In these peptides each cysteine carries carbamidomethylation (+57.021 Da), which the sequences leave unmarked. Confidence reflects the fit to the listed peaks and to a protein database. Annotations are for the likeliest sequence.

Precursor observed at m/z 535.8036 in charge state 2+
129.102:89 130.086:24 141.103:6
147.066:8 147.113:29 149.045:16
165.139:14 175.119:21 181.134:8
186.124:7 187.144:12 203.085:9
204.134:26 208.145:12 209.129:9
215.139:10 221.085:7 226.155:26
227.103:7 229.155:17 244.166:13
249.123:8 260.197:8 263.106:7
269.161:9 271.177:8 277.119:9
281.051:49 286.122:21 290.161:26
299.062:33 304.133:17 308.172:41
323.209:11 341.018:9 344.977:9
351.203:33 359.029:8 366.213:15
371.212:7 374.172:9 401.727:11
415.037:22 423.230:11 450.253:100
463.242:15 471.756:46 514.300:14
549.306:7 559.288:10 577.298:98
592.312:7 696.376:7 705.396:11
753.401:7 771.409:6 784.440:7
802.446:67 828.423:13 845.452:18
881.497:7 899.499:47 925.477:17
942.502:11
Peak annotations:
  450.253 y8 2+
  577.298 y5
  129.102 y1-H2O
  802.446 y7
  899.499 y8
  351.203 y3
  147.113 y1
  204.134 y2
  130.086 y1-NH3
  366.213 b3
  401.727 y7 2+
  705.396 y6
  323.209 internal PPK
  559.288 y5-H2O
  374.172 internal PEF
  269.161 b2
  784.440 y7-H2O
  186.124 y2-H2O
  881.497 y8-H2O
  549.306 internal PPKPE
  696.376 internal PPKPEF
Peptide: [Carbamyl]-KPPKPEFGK [99%]
PTMs: carbamylation on the N-terminus | Molecular formula: C50H79N13O13 | Mass error: +0.6 ppm | Explained intensity: 49% | Bond coverage: 7 of 8 | Taxon: Homo sapiens | Measured neutral mass: 1069.593 Da | Order not fixed by the main ion series: P5-E6

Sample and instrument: The biological source of the sample is Homo sapiens. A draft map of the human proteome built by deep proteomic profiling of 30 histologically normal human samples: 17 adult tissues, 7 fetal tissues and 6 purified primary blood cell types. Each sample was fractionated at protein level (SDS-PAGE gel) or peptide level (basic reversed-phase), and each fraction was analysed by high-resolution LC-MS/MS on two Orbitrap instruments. Conditions of this sample: clinical group: histologically normal; time: adult; material: monocytes; extract: basic reversed-phase peptide fractionation; method: basic reversed-phase fractionation, LTQ Orbitrap Elite; fraction: 22. Protein digestion was performed with trypsin. Tandem mass spectra were obtained by HCD.